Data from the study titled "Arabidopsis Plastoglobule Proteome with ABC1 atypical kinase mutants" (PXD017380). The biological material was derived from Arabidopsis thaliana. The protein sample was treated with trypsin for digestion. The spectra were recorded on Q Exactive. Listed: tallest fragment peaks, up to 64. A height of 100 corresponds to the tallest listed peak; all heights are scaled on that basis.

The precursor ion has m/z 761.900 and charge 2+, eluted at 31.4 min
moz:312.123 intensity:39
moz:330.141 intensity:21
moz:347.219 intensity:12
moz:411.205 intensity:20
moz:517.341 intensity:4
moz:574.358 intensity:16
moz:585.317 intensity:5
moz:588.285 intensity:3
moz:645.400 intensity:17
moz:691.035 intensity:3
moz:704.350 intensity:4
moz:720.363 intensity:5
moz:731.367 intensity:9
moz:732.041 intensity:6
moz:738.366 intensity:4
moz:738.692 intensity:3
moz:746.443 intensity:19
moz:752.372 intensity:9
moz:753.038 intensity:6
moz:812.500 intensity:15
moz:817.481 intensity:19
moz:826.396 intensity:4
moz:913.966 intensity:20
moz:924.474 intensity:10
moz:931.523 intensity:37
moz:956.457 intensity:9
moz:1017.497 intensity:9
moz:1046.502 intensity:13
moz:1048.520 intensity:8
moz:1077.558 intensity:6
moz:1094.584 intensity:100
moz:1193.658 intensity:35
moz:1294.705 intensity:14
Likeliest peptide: NNTVYNATAGGIISK (99%)
Calculated mass: 1521.7787 Da
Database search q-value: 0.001
Neutral mass: 1521.785 Da
Peptide ends: one end was not made by the enzyme
Order not fixed by the main ion series: G11-K15
Fragment matches:
mz,ion
517.341,y5
574.358,y6
645.400,y7
746.443,y8
817.481,y9
931.523,y10
1094.584,y11
1193.658,y12
1294.705,y13
330.141,b3
1077.558,y11-NH3
411.205,b4-H2O